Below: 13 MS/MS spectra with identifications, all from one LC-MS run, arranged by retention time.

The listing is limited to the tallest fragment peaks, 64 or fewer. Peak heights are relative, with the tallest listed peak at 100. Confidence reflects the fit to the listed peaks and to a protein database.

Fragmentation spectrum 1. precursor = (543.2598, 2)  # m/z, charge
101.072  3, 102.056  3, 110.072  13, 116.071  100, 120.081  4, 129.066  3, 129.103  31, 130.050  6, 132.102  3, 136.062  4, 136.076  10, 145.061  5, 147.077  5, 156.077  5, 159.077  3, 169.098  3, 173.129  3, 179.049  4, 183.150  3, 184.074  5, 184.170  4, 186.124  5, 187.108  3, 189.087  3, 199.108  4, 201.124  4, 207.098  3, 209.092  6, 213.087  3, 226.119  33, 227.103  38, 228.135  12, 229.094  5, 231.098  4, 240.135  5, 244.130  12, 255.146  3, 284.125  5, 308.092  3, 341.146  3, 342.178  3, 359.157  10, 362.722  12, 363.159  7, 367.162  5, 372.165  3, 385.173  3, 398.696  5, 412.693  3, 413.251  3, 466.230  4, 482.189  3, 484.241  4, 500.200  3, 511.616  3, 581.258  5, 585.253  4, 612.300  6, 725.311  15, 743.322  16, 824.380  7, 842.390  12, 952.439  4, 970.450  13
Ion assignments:
y1 +P: 116.071
b2 +DK: 244.130
b3 +D: 359.157
b5 +PE: 585.253
b7 +GT: 743.322
b7^2: 372.165
b8 +V: 842.390
b9 +Q: 970.450
y5-NH3: 484.241
y6-H2O: 612.300
b2-H2O: 226.119
b2-NH3: 227.103
b3-H2O: 341.146
b5-H2O^2: 284.125
b7-H2O: 725.311
b7-H2O^2: 363.159
b8-H2O: 824.380
b8-H2O^2: 412.693
b9-H2O: 952.439
int. GT: 159.077
int. TV-CO: 173.129
int. TV: 201.124
int. DP: 213.087
int. VQ: 228.135
int. PEGT: 385.173
Q immonium: 101.072
E immonium: 102.056
Interpretation: DKDPEGTVQP (99%)
Modifications: none
Explained intensity: 62%
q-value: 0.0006
From protein: Cysteine-rich protein 2 (Crip2, Q9DCT8)
Species: Mus musculus
Observed mass: 1084.505 Da

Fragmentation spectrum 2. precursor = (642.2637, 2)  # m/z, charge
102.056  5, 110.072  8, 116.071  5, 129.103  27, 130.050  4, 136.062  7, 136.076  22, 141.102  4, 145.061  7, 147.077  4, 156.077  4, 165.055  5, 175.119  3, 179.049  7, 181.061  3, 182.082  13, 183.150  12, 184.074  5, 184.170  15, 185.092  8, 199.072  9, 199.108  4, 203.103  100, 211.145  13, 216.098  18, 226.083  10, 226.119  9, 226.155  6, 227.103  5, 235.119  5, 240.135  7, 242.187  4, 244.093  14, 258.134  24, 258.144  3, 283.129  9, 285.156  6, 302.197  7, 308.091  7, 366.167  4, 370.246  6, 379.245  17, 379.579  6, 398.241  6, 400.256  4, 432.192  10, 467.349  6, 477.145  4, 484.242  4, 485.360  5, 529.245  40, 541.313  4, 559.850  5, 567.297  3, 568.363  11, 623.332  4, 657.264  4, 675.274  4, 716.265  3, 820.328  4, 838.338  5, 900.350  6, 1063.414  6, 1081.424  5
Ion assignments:
y2 +PS: 203.103
y3 +Y: 366.167
b2 +NE: 244.093
b6: 716.265
b9 +TTY: 1081.424
y2-H2O: 185.092
b2-H2O: 226.083
b8-H2O: 900.350
b9-H2O: 1063.414
a2: 216.098
E immonium: 102.056
H immonium: 110.072
Y immonium: 136.076
Interpretation: NEYDGHTTYPS (90%)
Modifications: none
Explained intensity: 35%
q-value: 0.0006
From protein: Flavin reductase (NADPH) (Blvrb, Q923D2)
Species: Mus musculus
Observed mass: 1282.513 Da

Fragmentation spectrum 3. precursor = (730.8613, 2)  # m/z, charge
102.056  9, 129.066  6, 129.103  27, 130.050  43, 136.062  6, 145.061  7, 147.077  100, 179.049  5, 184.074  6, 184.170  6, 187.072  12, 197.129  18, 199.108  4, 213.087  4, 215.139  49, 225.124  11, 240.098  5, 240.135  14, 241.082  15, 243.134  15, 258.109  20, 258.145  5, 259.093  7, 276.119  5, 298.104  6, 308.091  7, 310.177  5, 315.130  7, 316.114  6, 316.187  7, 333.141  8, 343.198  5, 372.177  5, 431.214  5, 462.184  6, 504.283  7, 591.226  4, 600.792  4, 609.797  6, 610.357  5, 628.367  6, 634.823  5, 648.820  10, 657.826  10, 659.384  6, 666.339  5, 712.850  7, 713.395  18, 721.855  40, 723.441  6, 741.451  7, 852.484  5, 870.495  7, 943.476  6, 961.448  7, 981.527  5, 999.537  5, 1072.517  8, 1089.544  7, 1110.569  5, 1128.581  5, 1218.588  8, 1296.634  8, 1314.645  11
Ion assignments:
y1 +Q: 147.077
y2 +E: 276.119
y3 +G: 333.141
y4 +E: 462.184
y5 +E: 591.226
y8 +KLE: 961.448
y9 +K: 1089.544
y10 +E: 1218.588
y10^2: 609.797
y11^2 +I: 666.339
b2 +EI: 243.134
b3 +E: 372.177
b5 +KK: 628.367
b6 +L: 741.451
b7 +E: 870.495
b8 +E: 999.537
b9 +E: 1128.581
b11 +GE: 1314.645
b11^2: 657.826
y1-H2O: 129.066
y1-NH3: 130.050
y2-H2O: 258.109
y2-NH3: 259.093
y3-H2O: 315.130
y3-NH3: 316.114
y9-NH3: 1072.517
y10-H2O^2: 600.792
b2-H2O: 225.124
b5-H2O: 610.357
b6-H2O: 723.441
b7-H2O: 852.484
b8-H2O: 981.527
b9-H2O: 1110.569
b11-H2O: 1296.634
b11-H2O^2: 648.820
a1: 102.056
a2: 215.139
parent-H2O^2: 721.855
int. EG: 187.072
int. EK-H2O: 240.135
int. EK: 258.145
Interpretation: EIEKKLEEEGEQ (99%)
Modifications: none
Explained intensity: 73%
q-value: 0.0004
From protein: Sterol carrier protein 2 (Scp2, P32020)
Species: Mus musculus
Observed mass: 1459.708 Da

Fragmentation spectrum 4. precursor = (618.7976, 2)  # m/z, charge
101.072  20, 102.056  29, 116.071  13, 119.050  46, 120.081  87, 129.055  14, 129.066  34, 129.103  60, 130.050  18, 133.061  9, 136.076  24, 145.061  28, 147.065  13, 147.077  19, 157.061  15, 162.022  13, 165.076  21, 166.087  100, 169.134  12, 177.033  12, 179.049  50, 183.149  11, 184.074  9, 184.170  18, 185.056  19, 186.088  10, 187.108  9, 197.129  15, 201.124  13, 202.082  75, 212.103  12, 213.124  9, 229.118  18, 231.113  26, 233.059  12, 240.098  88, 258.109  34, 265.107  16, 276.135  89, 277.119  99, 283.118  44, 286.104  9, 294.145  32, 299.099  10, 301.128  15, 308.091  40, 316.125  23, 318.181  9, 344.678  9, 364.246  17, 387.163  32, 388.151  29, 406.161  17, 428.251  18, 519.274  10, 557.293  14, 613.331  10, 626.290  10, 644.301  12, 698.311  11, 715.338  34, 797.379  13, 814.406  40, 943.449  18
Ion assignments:
y1 +F: 166.087
y2 +Q: 294.145
b2 +SN: 202.082
b3 +N: 316.125
b4 +A: 387.163
b6 +KE: 644.301
b7 +A: 715.338
b8 +V: 814.406
b9 +E: 943.449
y2-H2O: 276.135
y2-NH3: 277.119
y3-NH3: 406.161
b2-H2O: 184.074
b2-NH3: 185.056
b3-NH3: 299.099
b6-H2O: 626.290
b7-NH3: 698.311
b8-NH3: 797.379
int. KEAV: 428.251
Q immonium: 101.072
E immonium: 102.056
F immonium: 120.081
Interpretation: SNNAKEAVEQF (99%)
Modifications: none
Explained intensity: 47%
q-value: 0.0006
From protein: Apolipoprotein A-IV (Apoa4, P06728)
Species: Mus musculus
Observed mass: 1235.581 Da

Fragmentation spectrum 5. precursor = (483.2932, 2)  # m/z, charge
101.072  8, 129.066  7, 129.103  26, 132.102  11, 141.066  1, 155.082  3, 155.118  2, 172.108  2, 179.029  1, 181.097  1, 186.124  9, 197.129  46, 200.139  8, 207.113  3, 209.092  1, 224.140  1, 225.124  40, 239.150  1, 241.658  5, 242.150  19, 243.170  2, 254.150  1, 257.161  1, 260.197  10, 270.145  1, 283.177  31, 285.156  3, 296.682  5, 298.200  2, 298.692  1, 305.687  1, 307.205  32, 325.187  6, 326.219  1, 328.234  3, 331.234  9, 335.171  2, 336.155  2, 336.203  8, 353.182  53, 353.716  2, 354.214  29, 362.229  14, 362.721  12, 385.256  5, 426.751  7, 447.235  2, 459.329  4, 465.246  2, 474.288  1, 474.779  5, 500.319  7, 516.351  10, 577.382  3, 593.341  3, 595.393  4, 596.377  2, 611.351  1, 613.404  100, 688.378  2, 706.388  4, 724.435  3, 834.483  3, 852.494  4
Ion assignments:
y1 +L: 132.102
y2 +K: 260.197
y3 +A: 331.234
y4 +K: 459.329
y5 +G: 516.351
y6 +P: 613.404
y6^2: 307.205
b2 +[-17.0265]-QL: 225.124
b3 +Q: 353.182
b7: 706.388
b8 +K: 834.483
y2-NH3: 243.170
y6-NH3: 596.377
y6-NH3^2: 298.692
y7-NH3: 724.435
y7-NH3^2: 362.721
b2-H2O: 207.113
b3-H2O: 335.171
b3-NH3: 336.155
b7-H2O: 688.378
a2: 197.129
a3: 325.187
parent-H2O^2: 474.288
parent-NH3^2: 474.779
int. PG: 155.082
int. GK: 186.124
int. KA: 200.139
int. LQ: 242.150
int. GKA: 257.161
int. PGK: 283.177
int. KAK: 328.234
int. PGKA: 354.214
int. GKAK: 385.256
Q immonium: 101.072
Interpretation: [-17.0265]-QLQPGKAKL (99%)
Modifications: cyclisation to pyroglutamate on the N-terminus
Explained intensity: 80%
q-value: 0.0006
From protein: Sterol carrier protein 2 (Scp2, P32020)
Species: Mus musculus
Observed mass: 964.572 Da

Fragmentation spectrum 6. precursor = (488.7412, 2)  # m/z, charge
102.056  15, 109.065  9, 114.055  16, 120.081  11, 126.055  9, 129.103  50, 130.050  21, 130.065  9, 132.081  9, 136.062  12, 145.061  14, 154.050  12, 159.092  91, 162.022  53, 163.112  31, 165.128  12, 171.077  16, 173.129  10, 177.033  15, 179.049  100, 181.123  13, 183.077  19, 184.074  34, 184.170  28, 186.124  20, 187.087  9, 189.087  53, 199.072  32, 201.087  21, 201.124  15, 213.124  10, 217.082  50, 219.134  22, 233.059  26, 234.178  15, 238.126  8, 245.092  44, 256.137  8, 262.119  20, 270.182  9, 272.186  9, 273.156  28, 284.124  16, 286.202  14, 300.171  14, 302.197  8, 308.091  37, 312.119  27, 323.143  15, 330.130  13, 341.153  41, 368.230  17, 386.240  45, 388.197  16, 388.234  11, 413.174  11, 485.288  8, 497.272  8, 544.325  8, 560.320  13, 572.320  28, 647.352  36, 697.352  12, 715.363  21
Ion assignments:
y2 +WG: 262.119
y5 +GKL: 560.320
y6 +S: 647.352
b1 +[+42.0106]-A: 114.055
b2 +S: 201.087
b3 +E: 330.130
b7: 715.363
y4-H2O: 485.288
b2-H2O: 183.077
b3-H2O: 312.119
b7-H2O: 697.352
int. SGK: 273.156
int. SGKL: 386.240
E immonium: 102.056
W immonium: 159.092
Interpretation: [+42.0106]-ASESGKLWG (99%)
Modifications: acetylation on the N-terminus
Explained intensity: 27%
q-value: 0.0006
From protein: Argininosuccinate lyase (Asl, Q91YI0)
Species: Mus musculus
Observed mass: 975.468 Da

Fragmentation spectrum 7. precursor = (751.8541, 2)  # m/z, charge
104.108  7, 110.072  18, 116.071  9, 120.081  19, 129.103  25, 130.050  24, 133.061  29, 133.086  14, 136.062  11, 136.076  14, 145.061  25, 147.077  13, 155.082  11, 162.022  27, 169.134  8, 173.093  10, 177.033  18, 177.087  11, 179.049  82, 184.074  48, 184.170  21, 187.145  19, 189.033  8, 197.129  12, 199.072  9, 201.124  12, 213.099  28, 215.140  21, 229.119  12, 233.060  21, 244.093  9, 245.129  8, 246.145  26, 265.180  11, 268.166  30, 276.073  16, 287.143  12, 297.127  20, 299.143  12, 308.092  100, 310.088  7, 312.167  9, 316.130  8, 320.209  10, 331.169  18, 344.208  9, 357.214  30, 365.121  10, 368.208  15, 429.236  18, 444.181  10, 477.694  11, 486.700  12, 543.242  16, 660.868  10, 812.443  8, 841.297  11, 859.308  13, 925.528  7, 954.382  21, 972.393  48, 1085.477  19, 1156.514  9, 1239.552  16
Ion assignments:
y1 +N: 133.061
y2 +L: 246.145
b8: 859.308
b9 +L: 972.393
b9^2: 486.700
b10 +L: 1085.477
b10^2: 543.242
b11 +A: 1156.514
y2-NH3: 229.119
b8-H2O: 841.297
b9-H2O: 954.382
b9-H2O^2: 477.694
b12-H2O: 1239.552
H immonium: 110.072
Interpretation: DSEHSSDTLLATLN (90%)
Modifications: none
Explained intensity: 22%
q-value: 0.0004
From protein: Copper transport protein ATOX1 (Atox1, O08997)
Species: Mus musculus
Observed mass: 1501.694 Da

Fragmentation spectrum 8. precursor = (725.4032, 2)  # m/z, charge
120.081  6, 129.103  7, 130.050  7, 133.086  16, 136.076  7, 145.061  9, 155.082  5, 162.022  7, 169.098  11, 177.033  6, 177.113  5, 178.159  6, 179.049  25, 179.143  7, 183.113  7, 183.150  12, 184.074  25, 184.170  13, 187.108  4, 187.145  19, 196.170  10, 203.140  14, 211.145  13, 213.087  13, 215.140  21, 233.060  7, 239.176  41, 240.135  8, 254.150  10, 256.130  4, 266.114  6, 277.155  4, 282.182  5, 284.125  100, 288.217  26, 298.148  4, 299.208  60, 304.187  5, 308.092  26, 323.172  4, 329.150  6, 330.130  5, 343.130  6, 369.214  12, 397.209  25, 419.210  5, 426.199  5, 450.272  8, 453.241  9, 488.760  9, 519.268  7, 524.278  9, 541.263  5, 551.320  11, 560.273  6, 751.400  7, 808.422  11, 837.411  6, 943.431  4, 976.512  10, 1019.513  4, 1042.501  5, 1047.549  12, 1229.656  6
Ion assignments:
y2 +LA: 203.140
y3 +T: 304.187
b2 +PL: 211.145
b5 +PAA: 450.272
b6 +T: 551.320
b8 +AE: 751.400
b9 +G: 808.422
b11 +PA: 976.512
b12 +A: 1047.549
b14-H2O: 1229.656
a2: 183.150
Interpretation: PLPAATAEGPAAVTLA (90%)
Modifications: none
Explained intensity: 14%
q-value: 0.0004
From protein: Heat shock protein beta-1 (Hspb1, P14602)
Species: Mus musculus
Observed mass: 1448.792 Da

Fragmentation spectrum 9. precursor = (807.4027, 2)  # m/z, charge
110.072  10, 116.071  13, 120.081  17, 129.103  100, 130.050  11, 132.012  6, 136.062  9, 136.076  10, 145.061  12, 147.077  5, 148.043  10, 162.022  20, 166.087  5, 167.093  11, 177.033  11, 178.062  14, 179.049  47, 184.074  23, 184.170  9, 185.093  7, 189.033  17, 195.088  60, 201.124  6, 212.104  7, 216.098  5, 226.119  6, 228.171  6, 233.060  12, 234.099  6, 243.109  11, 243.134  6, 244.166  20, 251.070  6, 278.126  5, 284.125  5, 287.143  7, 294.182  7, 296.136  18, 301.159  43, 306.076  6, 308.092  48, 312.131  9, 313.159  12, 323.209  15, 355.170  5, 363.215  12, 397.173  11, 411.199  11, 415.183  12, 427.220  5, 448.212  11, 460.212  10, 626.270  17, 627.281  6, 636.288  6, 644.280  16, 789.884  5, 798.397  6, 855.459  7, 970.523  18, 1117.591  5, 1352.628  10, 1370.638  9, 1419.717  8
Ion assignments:
y1 +P: 116.071
y2 +K: 244.166
y9: 970.523
y10 +F: 1117.591
y13 +TNS: 1419.717
b2 +GH: 195.088
b3 +T: 296.136
b6 +NSF: 644.280
b12^2: 636.288
b13 +V: 1370.638
y8-H2O: 855.459
b3-H2O: 278.126
b6-H2O: 626.270
b12-H2O^2: 627.281
b13-H2O: 1352.628
a2: 167.093
parent-H2O^2: 798.397
int. PSLE: 427.220
H immonium: 110.072
F immonium: 120.081
Interpretation: GHTNSFPSLENSVKP (99%)
Modifications: none
Explained intensity: 31%
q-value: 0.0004
From protein: Very long chain fatty acid elongase 5 (Elovl5, Q8BHI7)
Species: Mus musculus
Observed mass: 1612.791 Da

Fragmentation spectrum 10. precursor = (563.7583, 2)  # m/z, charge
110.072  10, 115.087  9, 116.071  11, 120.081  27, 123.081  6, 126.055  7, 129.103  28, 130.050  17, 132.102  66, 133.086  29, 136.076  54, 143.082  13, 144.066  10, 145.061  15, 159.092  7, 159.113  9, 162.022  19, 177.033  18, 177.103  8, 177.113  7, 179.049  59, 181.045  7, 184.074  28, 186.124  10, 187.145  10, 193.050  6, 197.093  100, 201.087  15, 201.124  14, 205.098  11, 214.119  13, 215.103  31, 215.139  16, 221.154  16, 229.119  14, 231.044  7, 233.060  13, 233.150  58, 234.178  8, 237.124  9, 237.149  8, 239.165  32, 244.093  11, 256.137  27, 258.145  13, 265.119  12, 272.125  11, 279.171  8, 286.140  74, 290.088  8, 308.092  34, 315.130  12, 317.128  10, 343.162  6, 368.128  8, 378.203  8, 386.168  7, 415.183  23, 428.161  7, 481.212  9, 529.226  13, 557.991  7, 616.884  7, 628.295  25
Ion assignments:
y1 +L: 132.102
y2 +T: 233.150
b1 +[+42.0106]-T: 144.066
b2 +A: 215.103
b3 +A: 286.140
b4 +E: 415.183
b5 +N: 529.226
b6 +V: 628.295
y2-H2O: 215.139
y3-H2O: 378.203
y4-H2O: 481.212
b2-H2O: 197.093
a1: 116.071
a3: 258.145
int. AA-CO: 115.087
int. AA: 143.082
int. NV-CO: 186.124
int. AE: 201.087
int. NV: 214.119
int. YT-CO: 237.124
int. EN: 244.093
int. YT: 265.119
int. AAE: 272.125
int. AEN: 315.130
int. NVC: 317.128
int. ENV: 343.162
int. CYT: 368.128
int. AAEN: 386.168
Y immonium: 136.076
Interpretation: [+42.0106]-TAAENVCYTL (99%)
Modifications: acetylation on the N-terminus
Explained intensity: 55%
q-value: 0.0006
From protein: Coatomer subunit beta (Copb1, Q9JIF7)
Species: Mus musculus
Observed mass: 1125.502 Da

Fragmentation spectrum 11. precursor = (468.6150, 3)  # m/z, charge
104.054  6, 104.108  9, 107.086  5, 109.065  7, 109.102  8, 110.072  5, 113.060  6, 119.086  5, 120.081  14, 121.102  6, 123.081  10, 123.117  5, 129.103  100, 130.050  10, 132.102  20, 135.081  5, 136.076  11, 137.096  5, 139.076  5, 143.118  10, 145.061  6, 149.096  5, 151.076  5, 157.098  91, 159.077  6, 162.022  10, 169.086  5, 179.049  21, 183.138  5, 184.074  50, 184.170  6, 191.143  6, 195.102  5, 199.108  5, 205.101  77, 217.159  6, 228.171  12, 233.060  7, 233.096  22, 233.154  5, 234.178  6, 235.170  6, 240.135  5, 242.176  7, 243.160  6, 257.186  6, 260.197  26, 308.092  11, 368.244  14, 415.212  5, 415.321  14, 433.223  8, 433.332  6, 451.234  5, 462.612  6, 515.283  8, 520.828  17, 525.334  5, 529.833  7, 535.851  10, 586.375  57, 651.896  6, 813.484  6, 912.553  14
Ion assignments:
y1 +L: 132.102
y2 +K: 260.197
y10^2: 535.851
y11^2 +T: 586.375
y12^2 +M: 651.896
b2 +TM: 233.096
a2: 205.101
parent-H2O^3: 462.612
M immonium: 104.054
Interpretation: TMTGEKVKAVVKL (90%)
Modifications: none
Explained intensity: 26%
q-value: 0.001
From protein: Fatty acid-binding protein, liver (Fabp1, P12710)
Species: Mus musculus
Observed mass: 1402.823 Da

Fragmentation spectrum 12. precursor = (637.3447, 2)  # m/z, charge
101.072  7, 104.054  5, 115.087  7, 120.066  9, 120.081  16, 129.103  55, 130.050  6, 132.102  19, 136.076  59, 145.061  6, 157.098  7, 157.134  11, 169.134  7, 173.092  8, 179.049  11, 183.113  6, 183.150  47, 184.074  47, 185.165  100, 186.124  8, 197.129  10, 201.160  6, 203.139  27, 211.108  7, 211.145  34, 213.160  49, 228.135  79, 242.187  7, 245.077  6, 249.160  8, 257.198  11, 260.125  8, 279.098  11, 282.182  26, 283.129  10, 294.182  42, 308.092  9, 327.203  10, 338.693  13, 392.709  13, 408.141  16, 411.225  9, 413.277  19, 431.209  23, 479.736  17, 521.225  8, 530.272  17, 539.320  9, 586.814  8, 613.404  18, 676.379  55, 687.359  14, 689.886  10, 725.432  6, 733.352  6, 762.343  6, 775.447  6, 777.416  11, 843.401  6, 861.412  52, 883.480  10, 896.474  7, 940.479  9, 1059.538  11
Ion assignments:
y1 +I: 132.102
y2 +A: 203.139
y4 +PL: 413.277
b2 +VG: 157.098
b7: 733.352
b8 +Q: 861.412
b8^2: 431.209
b9^2 +P: 479.736
b8-H2O: 843.401
a2: 129.103
a3: 186.124
int. PLA: 282.182
Q immonium: 101.072
F immonium: 120.081
Interpretation: VGGKDFEQPLAI (99%)
Modifications: none
Explained intensity: 25%
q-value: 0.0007
From protein: PDZ and LIM domain protein 1 (Pdlim1, O70400)
Species: Mus musculus
Observed mass: 1272.675 Da

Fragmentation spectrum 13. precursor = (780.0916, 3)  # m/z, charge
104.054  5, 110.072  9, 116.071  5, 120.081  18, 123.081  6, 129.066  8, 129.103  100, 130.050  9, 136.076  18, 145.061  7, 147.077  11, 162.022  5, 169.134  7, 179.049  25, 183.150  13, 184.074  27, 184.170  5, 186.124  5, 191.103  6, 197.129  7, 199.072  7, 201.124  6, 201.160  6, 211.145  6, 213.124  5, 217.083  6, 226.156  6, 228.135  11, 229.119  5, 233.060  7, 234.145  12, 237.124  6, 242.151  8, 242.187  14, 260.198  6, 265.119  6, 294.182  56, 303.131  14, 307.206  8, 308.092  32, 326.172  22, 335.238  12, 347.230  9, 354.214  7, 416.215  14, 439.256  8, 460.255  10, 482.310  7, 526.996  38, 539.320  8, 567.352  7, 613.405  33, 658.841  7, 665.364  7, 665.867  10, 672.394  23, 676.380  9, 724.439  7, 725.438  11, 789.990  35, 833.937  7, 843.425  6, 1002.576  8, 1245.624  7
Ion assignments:
y2 +KS: 234.145
y3 +L: 347.230
y6 +PLD: 672.394
y11: 1245.624
b3 +SSQ: 303.131
b4 +L: 416.215
b15^2: 833.937
a2: 147.077
Interpretation: SSQLKPKQPVDEESIPLDLKS (90%)
Modifications: none
Explained intensity: 12%
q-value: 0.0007
From protein: Nucleotide sugar transporter SLC35D2 (Slc35d2, Q762D5)
Species: Mus musculus
Observed mass: 2337.253 Da

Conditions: Source organism: Mus musculus. Take into account that no protease digestion was applied to these peptides. Fragmentation was done with HCD.